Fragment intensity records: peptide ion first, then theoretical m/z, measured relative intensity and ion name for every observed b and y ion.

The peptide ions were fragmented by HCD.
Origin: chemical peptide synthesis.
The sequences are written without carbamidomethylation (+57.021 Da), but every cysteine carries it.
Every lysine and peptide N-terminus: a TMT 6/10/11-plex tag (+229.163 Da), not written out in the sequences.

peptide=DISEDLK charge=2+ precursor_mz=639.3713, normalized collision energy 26
[345.197,25%] <b(1)>;
[376.276,6%] <y(1)>;
[458.281,14%] <b(2)>;
[489.360,100%] <y(2)>;
[545.313,6%] <b(3)>;
[604.387,6%] <y(3)>;
[674.356,7%] <b(4)>;
[789.383,87%] <b(5)>;
[820.461,17%] <y(5)>;
[902.467,6%] <b(6)>;
[933.545,18%] <y(6)>

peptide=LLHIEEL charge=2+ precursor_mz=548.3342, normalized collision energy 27
[132.102,8%] <y(1)>;
[261.145,6%] <y(2)>;
[343.254,4%] <b(1)>;
[353.744,11%] <b(4)++>;
[390.187,5%] <y(3)>;
[418.266,74%] <b(5)++>;
[456.338,8%] <b(2)>;
[482.787,100%] <b(6)++>;
[593.397,41%] <b(3)>;
[706.481,20%] <b(4)>;
[835.524,10%] <b(5)>

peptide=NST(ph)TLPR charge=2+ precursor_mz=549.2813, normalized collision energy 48
[175.119,100%] <y(1)>;
[272.172,66%] <y(2)>;
[344.213,45%] <b(1)>;
[385.256,10%] <y(3)>;
[431.245,16%] <b(2)>;
[486.303,17%] <y(4)>

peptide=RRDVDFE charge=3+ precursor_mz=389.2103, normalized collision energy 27
[148.060,33%] <y(1)>;
[271.690,6%] <b(2)++>;
[295.129,29%] <y(2)>;
[329.203,12%] <b(3)++>;
[378.738,6%] <b(4)++>;
[386.271,4%] <b(1)>;
[436.251,100%] <b(5)++>;
[509.224,2%] <y(4)>;
[509.785,12%] <b(6)++>

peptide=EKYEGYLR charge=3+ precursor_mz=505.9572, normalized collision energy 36
[175.119,83%] <y(1)>;
[288.203,4%] <y(2)>;
[358.739,12%] <b(2)++>;
[359.213,10%] <b(1)>;
[440.271,11%] <b(3)++>;
[451.266,2%] <y(3)>;
[504.792,31%] <b(4)++>;
[508.288,34%] <y(4)>;
[533.303,86%] <b(5)++>;
[579.329,24%] <y(7)++>;
[614.834,100%] <b(6)++>;
[637.330,7%] <y(5)>;
[671.376,48%] <b(7)++>;
[800.394,12%] <y(6)>;
[1065.598,3%] <b(5)>;
[1228.661,4%] <b(6)>

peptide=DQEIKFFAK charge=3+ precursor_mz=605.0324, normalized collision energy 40
[345.197,90%] <b(1)>;
[376.276,62%] <y(1)>;
[447.313,59%] <y(2)>;
[473.256,35%] <b(2)>;
[536.824,42%] <b(5)++>;
[549.857,19%] <y(5)++>;
[594.381,62%] <y(3)>;
[602.298,100%] <b(3)>;
[606.399,26%] <y(6)++>;
[610.358,28%] <b(6)++>;
[670.921,15%] <y(7)++>;
[683.892,19%] <b(7)++>;
[715.382,47%] <b(4)>;
[719.411,15%] <b(8)++>;
[734.950,30%] <y(8)++>;
[741.450,68%] <y(4)>;
[1072.640,5%] <b(5)>;
[1098.708,9%] <y(5)>;
[1219.709,2%] <b(6)>;
[1366.777,2%] <b(7)>

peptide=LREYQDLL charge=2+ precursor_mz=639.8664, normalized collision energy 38
[132.102,3%] <y(1)>;
[245.186,2%] <y(2)>;
[343.254,1%] <b(1)>;
[396.234,2%] <b(4)++>;
[460.264,7%] <b(5)++>;
[517.777,100%] <b(6)++>;
[574.319,8%] <b(7)++>;
[628.398,1%] <b(3)>;
[791.461,1%] <b(4)>;
[919.520,1%] <b(5)>;
[1034.547,5%] <b(6)>

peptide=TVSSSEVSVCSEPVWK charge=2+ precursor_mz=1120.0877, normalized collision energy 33
[331.218,26%] <b(1)>;
[376.276,55%] <y(1)>;
[430.286,25%] <b(2)>;
[517.318,16%] <b(3)>;
[562.355,55%] <y(2)>;
[604.350,14%] <b(4)>;
[691.382,10%] <b(5)>;
[758.476,100%] <y(4)>;
[820.425,42%] <b(6)>;
[887.519,11%] <y(5)>;
[919.493,32%] <b(7)>;
[974.551,12%] <y(6)>;
[1006.525,21%] <b(8)>;
[1105.594,14%] <b(9)>;
[1134.582,20%] <y(7)>;
[1233.650,7%] <y(8)>;
[1265.625,6%] <b(10)>;
[1320.682,14%] <y(9)>;
[1352.656,3%] <b(11)>;
[1419.750,4%] <y(10)>;
[1481.699,14%] <b(12)>;
[1635.825,2%] <y(12)>;
[1677.820,4%] <b(14)>

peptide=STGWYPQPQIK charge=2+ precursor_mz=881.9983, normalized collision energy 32
[317.202,14%] <b(1)>;
[376.276,53%] <y(1)>;
[418.250,11%] <b(2)>;
[470.295,2%] <y(6)++>;
[475.271,19%] <b(3)>;
[489.360,19%] <y(2)>;
[551.827,2%] <y(7)++>;
[661.351,60%] <b(4)>;
[714.471,100%] <y(4)>;
[824.414,82%] <b(5)>;
[842.530,5%] <y(5)>;
[921.467,4%] <b(6)>;
[939.582,84%] <y(6)>;
[1049.525,31%] <b(7)>;
[1102.646,19%] <y(7)>;
[1274.637,7%] <b(9)>;
[1288.725,3%] <y(8)>;
[1345.747,5%] <y(9)>;
[1387.721,7%] <b(10)>;
[1446.794,3%] <y(10)>

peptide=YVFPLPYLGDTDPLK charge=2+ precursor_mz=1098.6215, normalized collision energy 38
[376.276,33%] <y(1)>;
[393.234,56%] <b(1)>;
[489.360,4%] <y(2)>;
[492.302,57%] <b(2)>;
[586.413,100%] <y(3)>;
[639.370,44%] <b(3)>;
[674.372,2%] <y(10)++>;
[701.440,3%] <y(4)>;
[736.423,5%] <b(4)>;
[802.487,6%] <y(5)>;
[849.507,12%] <b(5)>;
[917.514,1%] <y(6)>;
[974.536,5%] <y(7)>;
[1087.620,2%] <y(8)>;
[1109.623,2%] <b(7)>;
[1347.736,6%] <y(10)>;
[1557.873,2%] <y(12)>;
[1610.830,1%] <b(12)>